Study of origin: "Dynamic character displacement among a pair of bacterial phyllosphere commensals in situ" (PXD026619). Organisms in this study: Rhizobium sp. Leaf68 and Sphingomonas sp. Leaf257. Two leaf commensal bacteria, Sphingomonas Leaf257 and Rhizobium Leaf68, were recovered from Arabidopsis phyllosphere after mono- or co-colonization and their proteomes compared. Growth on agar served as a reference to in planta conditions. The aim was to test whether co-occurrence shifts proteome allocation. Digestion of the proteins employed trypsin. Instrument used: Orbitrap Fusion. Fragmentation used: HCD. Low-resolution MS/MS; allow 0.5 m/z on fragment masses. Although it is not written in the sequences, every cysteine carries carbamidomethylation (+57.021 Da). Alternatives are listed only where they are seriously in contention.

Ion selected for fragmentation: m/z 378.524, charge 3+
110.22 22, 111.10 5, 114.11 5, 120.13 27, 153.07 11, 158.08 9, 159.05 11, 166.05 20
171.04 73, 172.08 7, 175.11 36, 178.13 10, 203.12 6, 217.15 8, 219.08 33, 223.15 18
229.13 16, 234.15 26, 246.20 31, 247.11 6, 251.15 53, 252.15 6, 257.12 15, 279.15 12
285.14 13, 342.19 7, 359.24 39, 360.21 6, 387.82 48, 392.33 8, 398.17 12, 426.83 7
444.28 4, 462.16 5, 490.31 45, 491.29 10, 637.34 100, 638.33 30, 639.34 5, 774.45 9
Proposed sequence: DMLHFMIAR (confident, 99%)
Molecular formula: C50H80N14O12S2
Calculated monoisotopic mass: 1132.5522 Da
Share of listed intensity explained: 58%
Fragment assignments:
110.22 22 <Imm-H>, 111.10 5 <?>, 114.11 5 <?>, 120.13 27 <Imm-F>, 153.07 11 <?>, 158.08 9 <y1-NH3>, 159.05 11 <?>, 166.05 20 <?>
171.04 73 <?>, 172.08 7 <?>, 175.11 36 <y1>, 178.13 10 <?>, 203.12 6 <?>, 217.15 8 <?>, 219.08 33 <a2>, 223.15 18 <?>
229.13 16 <y2-NH3 or b2-H2O>, 234.15 26 <?>, 246.20 31 <y2>, 247.11 6 <b2>, 251.15 53 <?>, 252.15 6 <?>, 257.12 15 <?>, 279.15 12 <?>
285.14 13 <?>, 342.19 7 <?>, 359.24 39 <y3>, 360.21 6 <b3>, 387.82 48 <y6++>, 392.33 8 <?>, 398.17 12 <?>, 426.83 7 <?>
444.28 4 <y7++>, 462.16 5 <?>, 490.31 45 <y4>, 491.29 10 <y4 13C>, 637.34 100 <y5>, 638.33 30 <y5 13C>, 639.34 5 <?>, 774.45 9 <y6>